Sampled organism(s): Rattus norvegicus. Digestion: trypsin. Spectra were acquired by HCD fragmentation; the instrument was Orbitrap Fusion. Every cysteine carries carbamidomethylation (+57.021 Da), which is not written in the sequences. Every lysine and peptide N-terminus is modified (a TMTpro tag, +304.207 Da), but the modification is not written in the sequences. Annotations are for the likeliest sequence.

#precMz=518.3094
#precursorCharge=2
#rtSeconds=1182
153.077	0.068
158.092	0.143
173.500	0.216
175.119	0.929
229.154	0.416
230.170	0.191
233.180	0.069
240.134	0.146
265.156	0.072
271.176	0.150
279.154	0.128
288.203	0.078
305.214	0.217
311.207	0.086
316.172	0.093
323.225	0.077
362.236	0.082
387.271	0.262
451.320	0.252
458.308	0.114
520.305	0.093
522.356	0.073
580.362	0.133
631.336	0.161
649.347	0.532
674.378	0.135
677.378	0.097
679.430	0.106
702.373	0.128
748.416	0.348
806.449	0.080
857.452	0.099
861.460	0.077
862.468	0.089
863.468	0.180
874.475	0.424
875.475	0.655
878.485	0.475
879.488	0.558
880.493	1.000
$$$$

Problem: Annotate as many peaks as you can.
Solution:
- 175.119: y1
- 649.347: b4
- 748.416: b5
- 387.271: y3
- 305.214: intact tag
- 631.336: b4-H2O
- 271.176: y2-NH3
- 158.092: y1-NH3
- 674.378: y6
- 458.308: y4
- 362.236: b1
- 288.203: y2

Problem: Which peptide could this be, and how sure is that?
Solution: GDTAVLR [very likely]

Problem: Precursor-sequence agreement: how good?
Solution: The theoretical value, m/z 518.3095, yields a relative error of -0.2 ppm.

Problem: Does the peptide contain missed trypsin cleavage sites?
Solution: No site was missed.

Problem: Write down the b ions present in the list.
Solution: b1, b4 and b5.